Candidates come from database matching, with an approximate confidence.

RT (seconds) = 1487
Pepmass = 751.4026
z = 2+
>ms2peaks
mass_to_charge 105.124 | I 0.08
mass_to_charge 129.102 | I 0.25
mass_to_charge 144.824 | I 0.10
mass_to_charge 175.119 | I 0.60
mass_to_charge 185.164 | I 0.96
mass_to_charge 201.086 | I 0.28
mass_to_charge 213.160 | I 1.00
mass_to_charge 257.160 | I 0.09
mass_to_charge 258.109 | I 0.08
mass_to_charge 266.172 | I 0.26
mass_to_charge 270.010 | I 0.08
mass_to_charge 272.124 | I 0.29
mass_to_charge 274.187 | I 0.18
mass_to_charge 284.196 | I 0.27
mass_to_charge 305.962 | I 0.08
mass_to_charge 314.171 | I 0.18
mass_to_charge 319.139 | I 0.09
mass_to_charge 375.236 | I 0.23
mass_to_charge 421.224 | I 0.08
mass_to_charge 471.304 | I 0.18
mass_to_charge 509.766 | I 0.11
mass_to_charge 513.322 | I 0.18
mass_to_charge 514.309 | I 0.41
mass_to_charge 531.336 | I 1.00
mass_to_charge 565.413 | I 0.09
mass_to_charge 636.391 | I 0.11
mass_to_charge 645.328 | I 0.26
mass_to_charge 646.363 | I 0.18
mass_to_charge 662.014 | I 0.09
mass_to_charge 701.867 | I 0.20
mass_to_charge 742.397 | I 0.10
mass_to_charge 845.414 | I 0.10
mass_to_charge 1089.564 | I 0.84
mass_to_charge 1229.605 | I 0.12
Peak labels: 175.119: y1 +R, 274.187: y2 +V, 531.336: y4 +TR, 646.363: y5 +D, 509.766: y9(2+), 1089.564: y10 +A, 645.328: y12(2+) +AE, 701.867: y13(2+) +L, 213.160: b2 +VL, 284.196: b3 +A, 257.160: y2-NH3, 513.322: y4-H2O, 514.309: y4-NH3, 845.414: y7-NH3, 185.164: a2, 742.397: parent-H2O(2+), 201.086: internal-AE, 258.109: internal-EAG, 272.124: internal-AEA, 314.171: internal-LAE
Proposed sequence: VLAEAGVSEDTRVR, probability 99%
PTMs: none; Chemical formula: C62H108N20O23; Error: +0.7 ppm; Backbone bonds with an ion: 9 of 13; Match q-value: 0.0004; Measured neutral mass: 1500.791 Da

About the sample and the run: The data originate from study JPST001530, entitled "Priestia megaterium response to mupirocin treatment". The sample was obtained from Priestia megaterium NBRC 15308 = ATCC 14581. Recorded for this sample: strain: NBRC 15308 (ATCC 14581). Cleaved with trypsin. Acquisition instrument: Q Exactive.